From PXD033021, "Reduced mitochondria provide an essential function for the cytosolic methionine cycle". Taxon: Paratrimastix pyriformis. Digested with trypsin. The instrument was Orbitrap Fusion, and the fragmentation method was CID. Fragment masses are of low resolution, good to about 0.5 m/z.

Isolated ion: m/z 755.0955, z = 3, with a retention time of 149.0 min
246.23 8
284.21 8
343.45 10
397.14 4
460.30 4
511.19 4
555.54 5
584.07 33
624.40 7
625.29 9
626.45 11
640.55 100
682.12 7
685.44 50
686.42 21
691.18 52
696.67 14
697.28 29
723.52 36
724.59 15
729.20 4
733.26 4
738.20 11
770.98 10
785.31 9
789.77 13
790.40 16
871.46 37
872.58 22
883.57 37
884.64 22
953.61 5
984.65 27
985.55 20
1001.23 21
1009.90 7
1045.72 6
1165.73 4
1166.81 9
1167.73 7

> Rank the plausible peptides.
1) [+229.1629]-LPALVC[+57.0215]PEGILDAPQTIAR (confidence 0.99)

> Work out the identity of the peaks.
y2 246.23
y6 2+ or b1 343.45
y4 460.30
b8 2+ 555.54
b9 2+ 584.07
b4 624.40
b10 2+ 640.55
y13-H2O 2+ 682.12
y6 685.44
y6 isotope 686.42
y13 2+ 691.18
b11 2+ 697.28
b5 723.52
b5 isotope 724.59
y14 2+ 770.98
b13 2+ 790.40
y8 871.46
y8 isotope 872.58
b6 883.57
b6 isotope 884.64
y9 984.65
y9 isotope 985.55
b17 2+ 1009.90
b9 1166.81
b9 isotope 1167.73